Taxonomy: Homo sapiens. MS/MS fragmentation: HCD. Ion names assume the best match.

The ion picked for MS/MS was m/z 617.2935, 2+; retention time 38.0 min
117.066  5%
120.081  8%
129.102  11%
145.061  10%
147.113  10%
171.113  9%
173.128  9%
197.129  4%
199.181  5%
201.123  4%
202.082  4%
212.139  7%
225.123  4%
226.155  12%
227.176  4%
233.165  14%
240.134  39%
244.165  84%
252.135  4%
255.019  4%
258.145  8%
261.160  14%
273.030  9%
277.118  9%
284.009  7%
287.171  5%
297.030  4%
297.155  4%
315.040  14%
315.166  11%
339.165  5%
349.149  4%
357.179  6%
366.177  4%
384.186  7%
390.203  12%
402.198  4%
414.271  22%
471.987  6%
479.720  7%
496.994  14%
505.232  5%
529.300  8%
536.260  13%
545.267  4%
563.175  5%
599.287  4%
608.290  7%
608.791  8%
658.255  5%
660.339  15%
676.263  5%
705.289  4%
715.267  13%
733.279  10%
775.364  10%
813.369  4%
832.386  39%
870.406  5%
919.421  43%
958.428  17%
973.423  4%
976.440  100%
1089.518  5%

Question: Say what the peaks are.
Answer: 147.113 -> y1, 244.165 -> y2, 414.271 -> y4, 529.300 -> y5, 660.339 -> y6, 775.364 -> y7, 832.386 -> y8, 919.421 -> y9, 976.440 -> y10, 1089.518 -> y11, 545.267 -> y11++, 145.061 -> b2, 258.145 -> b3, 315.166 -> b4, 402.198 -> b5, 705.289 -> b8, 129.102 -> y1-H2O, 226.155 -> y2-H2O, 958.428 -> y10-H2O, 479.720 -> y10-H2O++, 536.260 -> y11-H2O++, 240.134 -> b3-H2O, 297.155 -> b4-H2O, 384.186 -> b5-H2O, 117.066 -> a2, 287.171 -> a4, 608.290 -> p-H2O++, 171.113 -> LG internal, 173.128 -> SL-CO internal, 201.123 -> SL internal, 202.082 -> GSG internal, 608.791 -> p-H2O++ 13C

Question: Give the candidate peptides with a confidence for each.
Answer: GSLGSGDMDGLPK
Reliability: 99%

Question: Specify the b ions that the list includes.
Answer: b2, b3, b4, b5 and b8.